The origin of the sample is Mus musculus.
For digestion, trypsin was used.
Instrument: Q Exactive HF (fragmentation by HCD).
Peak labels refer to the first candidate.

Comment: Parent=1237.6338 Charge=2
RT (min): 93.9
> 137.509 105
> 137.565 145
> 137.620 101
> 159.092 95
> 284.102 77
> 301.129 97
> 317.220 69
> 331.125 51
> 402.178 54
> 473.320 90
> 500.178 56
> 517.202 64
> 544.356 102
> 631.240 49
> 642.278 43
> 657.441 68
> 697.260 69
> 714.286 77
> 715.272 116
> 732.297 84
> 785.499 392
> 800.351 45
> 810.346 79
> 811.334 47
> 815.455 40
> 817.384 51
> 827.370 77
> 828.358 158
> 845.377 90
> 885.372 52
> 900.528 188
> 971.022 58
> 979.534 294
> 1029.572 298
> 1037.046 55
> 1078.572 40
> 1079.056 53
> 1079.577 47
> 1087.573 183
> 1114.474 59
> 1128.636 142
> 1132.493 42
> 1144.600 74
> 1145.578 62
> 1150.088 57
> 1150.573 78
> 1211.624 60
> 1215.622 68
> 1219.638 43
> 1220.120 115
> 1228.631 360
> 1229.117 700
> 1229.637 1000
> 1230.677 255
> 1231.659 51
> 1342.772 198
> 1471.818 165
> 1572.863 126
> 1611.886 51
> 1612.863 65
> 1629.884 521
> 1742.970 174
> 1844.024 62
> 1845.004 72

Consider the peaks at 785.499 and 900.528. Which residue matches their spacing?
Observed difference: 115.029. Matching residue: aspartate (D). Residue mass: 115.027.

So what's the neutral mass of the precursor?
(m/z − 1.00728) × 2 = 2473.253 Da.

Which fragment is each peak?
317.22,y3 +GLK
473.32,y4 +R
544.36,y5 +A
657.44,y6 +L
785.50,y7 +Q
900.53,y8 +D
1029.57,y9 +E
1128.64,y10 +V
1342.77,y12 +IT
1471.82,y13 +E
1572.86,y14 +T
1629.88,y15 +G
815.46,y15 2+
1742.97,y16 +L
1844.02,y17 +T
979.53,y18 2+ +N
1037.05,y19 2+ +D
1087.57,y20 2+ +T
1144.60,y21 2+ +N
301.13,b2 +WN
402.18,b3 +T
517.20,b4 +D
631.24,b5 +N
732.30,b6 +T
845.38,b7 +L
1132.49,b10 +GTE
1611.89,y15-H2O
1612.86,y15-NH3
971.02,y18-NH3 2+
1078.57,y20-H2O 2+
1079.06,y20-NH3 2+
284.10,b2-NH3
500.18,b4-NH3
714.29,b6-H2O
715.27,b6-NH3
827.37,b7-H2O
828.36,b7-NH3
885.37,b8-NH3
1114.47,b10-H2O
817.38,a7
1228.63,prec-H2O 2+
1229.12,prec-NH3 2+
331.13,internal NTD
159.09,imm(W)

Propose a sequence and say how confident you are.
- WNTDNTLGTEITVEDQLARGLK | 99%

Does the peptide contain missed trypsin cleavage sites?
Missed cleavage count: 1; located after R19.

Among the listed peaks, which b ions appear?
b2, b3, b4, b5, b6, b7 and b10.

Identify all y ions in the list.
y3, y4, y5, y6, y7, y8, y9, y10, y12, y13, y14, y15, y16, y17, y18, y19, y20 and y21.